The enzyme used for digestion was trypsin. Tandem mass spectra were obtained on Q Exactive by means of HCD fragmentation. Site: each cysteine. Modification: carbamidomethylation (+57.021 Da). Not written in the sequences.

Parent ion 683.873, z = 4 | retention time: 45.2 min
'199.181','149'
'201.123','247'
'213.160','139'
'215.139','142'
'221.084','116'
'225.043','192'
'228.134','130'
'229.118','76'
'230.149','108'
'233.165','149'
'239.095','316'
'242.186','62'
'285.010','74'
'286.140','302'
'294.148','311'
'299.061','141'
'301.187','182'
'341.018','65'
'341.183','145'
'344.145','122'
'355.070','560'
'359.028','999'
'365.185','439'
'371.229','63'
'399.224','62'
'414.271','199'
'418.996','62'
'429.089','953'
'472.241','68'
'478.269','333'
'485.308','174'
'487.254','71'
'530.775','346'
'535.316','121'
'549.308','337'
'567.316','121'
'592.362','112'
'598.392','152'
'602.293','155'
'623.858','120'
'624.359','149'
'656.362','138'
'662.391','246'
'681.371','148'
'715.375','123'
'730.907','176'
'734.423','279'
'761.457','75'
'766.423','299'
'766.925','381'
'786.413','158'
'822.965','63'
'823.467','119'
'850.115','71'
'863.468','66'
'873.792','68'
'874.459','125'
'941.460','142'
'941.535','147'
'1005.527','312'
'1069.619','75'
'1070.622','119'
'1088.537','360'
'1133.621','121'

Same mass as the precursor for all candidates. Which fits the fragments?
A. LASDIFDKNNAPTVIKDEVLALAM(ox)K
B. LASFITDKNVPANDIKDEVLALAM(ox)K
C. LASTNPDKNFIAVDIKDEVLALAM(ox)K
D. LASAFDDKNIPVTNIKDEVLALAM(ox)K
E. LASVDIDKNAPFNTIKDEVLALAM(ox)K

Candidate C, LASTNPDKNFIAVDIKDEVLALAM(ox)K. How many b and y ions does each candidate match? 12 for A, 13 for B, 19 for C, 12 for D and 13 for E.

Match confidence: confident
Identified fragments: y3 = 365.185 | y14 2+ isotope = 766.925 | b10 = 1088.537 | y5 = 549.308 | y4 = 478.269 | y9 = 1005.527 | y2 = 294.148 | AVD internal = 286.140 | y14 2+ = 766.423 | y14-CH4SO 2+ = 734.423 | y6 = 662.391 | y4-CH4SO = 414.271 | y3-CH4SO = 301.187 | y13 2+ = 730.907 | y5-CH4SO = 485.308 | PDKNF internal = 602.293 | y6-CH4SO = 598.392 | y11 2+ isotope = 624.359 | y12 2+ = 681.371 | y9-CH4SO = 941.535 | PDK internal = 341.183 | b9 = 941.460 | PDKNFI internal = 715.375 | DEV internal = 344.145 | y10-CH4SO 2+ = 535.316 | y10 2+ = 567.316 | y10 = 1133.621 | y11 2+ = 623.858 | y15 2+ isotope = 823.467 | y2-CH4SO = 230.149 | y10-CH4SO = 1069.619 | y7 = 761.457 | b5 = 487.254 | y23 3+ = 850.115 | y24 3+ = 873.792 | DIKD internal = 472.241 | y15 2+ = 822.965 | IAVD internal = 399.224